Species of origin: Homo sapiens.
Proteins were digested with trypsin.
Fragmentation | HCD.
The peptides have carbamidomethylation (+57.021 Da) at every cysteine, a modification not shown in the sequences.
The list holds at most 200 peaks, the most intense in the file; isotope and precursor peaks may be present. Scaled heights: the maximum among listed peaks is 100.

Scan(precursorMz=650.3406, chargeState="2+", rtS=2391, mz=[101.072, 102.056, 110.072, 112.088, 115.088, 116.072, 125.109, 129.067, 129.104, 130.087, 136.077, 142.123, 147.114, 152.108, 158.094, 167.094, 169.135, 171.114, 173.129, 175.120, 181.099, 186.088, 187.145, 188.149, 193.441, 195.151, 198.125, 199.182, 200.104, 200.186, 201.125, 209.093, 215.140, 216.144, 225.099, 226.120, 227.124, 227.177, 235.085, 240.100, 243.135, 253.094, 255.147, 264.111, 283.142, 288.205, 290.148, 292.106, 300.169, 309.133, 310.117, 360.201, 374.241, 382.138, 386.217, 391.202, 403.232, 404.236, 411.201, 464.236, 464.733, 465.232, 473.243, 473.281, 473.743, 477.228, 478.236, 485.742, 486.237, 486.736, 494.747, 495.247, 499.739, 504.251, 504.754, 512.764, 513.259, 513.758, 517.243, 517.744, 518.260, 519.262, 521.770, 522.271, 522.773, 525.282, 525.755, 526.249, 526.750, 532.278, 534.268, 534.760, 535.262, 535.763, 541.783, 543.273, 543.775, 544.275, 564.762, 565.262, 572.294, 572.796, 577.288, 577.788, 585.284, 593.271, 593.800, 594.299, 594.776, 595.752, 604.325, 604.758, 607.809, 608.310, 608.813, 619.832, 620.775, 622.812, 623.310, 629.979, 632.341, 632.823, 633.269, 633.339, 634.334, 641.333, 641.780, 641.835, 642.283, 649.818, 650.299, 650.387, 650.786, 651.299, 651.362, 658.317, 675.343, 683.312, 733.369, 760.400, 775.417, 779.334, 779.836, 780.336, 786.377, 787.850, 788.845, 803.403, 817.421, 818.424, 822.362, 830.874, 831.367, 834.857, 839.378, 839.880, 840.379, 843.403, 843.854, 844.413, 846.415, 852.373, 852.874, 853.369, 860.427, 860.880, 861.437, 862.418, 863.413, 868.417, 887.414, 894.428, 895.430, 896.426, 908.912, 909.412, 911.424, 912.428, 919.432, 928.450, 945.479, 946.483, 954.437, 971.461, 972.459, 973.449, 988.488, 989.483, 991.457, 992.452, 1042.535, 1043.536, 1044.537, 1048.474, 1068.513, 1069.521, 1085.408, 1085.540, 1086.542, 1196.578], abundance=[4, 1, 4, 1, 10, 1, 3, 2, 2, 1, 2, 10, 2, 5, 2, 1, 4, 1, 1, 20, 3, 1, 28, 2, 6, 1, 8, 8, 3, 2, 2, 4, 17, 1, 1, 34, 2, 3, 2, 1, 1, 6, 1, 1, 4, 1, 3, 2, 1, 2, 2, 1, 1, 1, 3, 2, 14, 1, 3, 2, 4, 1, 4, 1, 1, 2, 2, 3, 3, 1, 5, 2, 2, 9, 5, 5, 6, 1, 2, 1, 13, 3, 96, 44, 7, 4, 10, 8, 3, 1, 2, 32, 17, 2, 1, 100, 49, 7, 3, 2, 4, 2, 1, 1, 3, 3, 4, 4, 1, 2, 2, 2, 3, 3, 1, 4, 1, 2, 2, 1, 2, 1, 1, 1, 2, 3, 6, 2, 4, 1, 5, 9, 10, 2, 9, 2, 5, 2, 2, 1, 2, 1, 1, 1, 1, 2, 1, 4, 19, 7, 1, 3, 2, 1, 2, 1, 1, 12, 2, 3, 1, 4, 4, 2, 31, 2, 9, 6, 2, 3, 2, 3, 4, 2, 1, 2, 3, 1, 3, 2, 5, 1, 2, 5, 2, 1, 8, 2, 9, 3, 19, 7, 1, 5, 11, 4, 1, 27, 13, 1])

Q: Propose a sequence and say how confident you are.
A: LTPQGQR[Deamidated]DLDR
Match confidence: strong
Alternative assignments: -

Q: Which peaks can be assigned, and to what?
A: 101.072 is immonium Q; 112.088 is immonium R-NH3; 158.094 is y1-NH3; 175.120 is y1; 186.088 is internal QG; 187.145 is a2; 188.149 is a2 isotope; 198.125 is internal PQ-CO; 215.140 is b2; 216.144 is b2 isotope; 226.120 is internal PQ; 227.124 is internal PQ isotope; 283.142 is internal PQG; 290.148 is y2; 403.232 is y3; 404.236 is y3 isotope; 411.201 is internal PQGQ; 485.742 is y8-H2O^2; 486.237 is y8-NH3^2; 486.736 is y8-NH3^2 isotope; 494.747 is y8^2; 495.247 is y8^2 isotope; 518.260 is y4; 519.262 is y4 isotope; 534.268 is y9-H2O^2; 534.760 is y9-NH3^2; 535.262 is y9-NH3^2 isotope; 535.763 is y9-NH3^2 2nd isotope; 543.273 is y9^2; 543.775 is y9^2 isotope; 544.275 is y9^2 2nd isotope; 585.284 is y10-NH3^2; 593.800 is y10^2; 594.299 is y10^2 isotope; 641.333 is prec-H2O^2; 641.835 is prec-H2O^2 isotope; 658.317 is y5-NH3; 675.343 is y5; 683.312 is internal PQGQR[Deamidated]D; 786.377 is y6-NH3; 803.403 is y6; 843.403 is y7-NH3; 844.413 is y7-NH3 isotope; 860.427 is y7; 861.437 is y7 isotope; 971.461 is y8-NH3; 972.459 is y8-NH3 isotope; 988.488 is y8; 989.483 is y8 isotope; 1068.513 is y9-NH3; 1069.521 is y9-NH3 isotope; 1085.540 is y9; 1086.542 is y9 isotope

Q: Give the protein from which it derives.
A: Small ribosomal subunit protein eS19 (RPS19, P39019), residues 123 to 133.

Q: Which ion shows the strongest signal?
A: The ion y9^2 accounts for m/z 543.273: the last 9 residues (PQGQRDLDR), charge 2+.

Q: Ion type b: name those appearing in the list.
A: b2.

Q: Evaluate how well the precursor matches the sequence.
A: By calculation the m/z is 650.3362, which means an error of +6.7 ppm.